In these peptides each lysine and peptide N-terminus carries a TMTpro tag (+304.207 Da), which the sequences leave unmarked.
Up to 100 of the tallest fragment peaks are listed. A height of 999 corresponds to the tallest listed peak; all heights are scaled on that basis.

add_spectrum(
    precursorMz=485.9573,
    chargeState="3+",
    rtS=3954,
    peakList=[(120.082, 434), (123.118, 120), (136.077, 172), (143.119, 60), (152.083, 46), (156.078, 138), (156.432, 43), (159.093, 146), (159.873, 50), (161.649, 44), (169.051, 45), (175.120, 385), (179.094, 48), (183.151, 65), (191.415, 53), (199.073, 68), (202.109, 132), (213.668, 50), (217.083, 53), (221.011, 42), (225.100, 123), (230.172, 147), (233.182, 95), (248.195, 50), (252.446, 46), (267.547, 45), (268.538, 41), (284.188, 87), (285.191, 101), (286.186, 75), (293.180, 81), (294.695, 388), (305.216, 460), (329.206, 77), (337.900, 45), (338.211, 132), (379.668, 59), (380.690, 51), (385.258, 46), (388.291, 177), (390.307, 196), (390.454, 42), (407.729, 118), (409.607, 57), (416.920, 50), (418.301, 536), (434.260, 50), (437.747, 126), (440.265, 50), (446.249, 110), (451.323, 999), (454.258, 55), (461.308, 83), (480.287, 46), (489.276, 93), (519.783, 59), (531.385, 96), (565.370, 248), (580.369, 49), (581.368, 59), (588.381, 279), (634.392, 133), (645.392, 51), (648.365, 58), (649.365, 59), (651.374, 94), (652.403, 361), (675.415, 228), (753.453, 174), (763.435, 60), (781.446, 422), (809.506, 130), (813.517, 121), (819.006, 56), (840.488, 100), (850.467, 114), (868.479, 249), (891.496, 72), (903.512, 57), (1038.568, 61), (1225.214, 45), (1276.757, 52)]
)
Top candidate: IFSESHK
Certainty: very high
Modified residues: only the fixed ones; Elemental formula: C54[13C]14H108N12[15N]4O18; Monoisotopic mass: 1454.8379 Da; Precursor mass error: +8.4 ppm; Cleavages seen: 6 of 6; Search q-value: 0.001; From protein: Integrator complex subunit 13 (IntS13, Q8QZV7); Location: 3-9; Observed mass: 1454.850 Da; Order not fixed by the main ion series: none
Identified fragments:
451.323  y1+
588.381  y2+
294.695  y2++
675.415  y3+
338.211  y3++
891.496  y5+
446.249  y5++
1038.568  y6+
519.783  y6++
418.301  b1+
565.370  b2+
652.403  b3+
781.446  b4+
868.479  b5+
329.206  y3-H2O++
634.392  b3-H2O+
763.435  b4-H2O+
850.467  b5-H2O+
390.307  a1+
753.453  a4+
840.488  a5+
199.073  internal SE-H2O
217.083  internal SE
225.100  internal SH
120.082  Imm-F
305.216  tag ion

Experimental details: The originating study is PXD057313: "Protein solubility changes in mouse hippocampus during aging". Organism(s): Mus musculus. The sample: run type: fraction series; material: hippocampus; fraction: 13. The sample was digested using trypsin. Acquisition details: instrument Orbitrap Exploris 480, fragmentation HCD.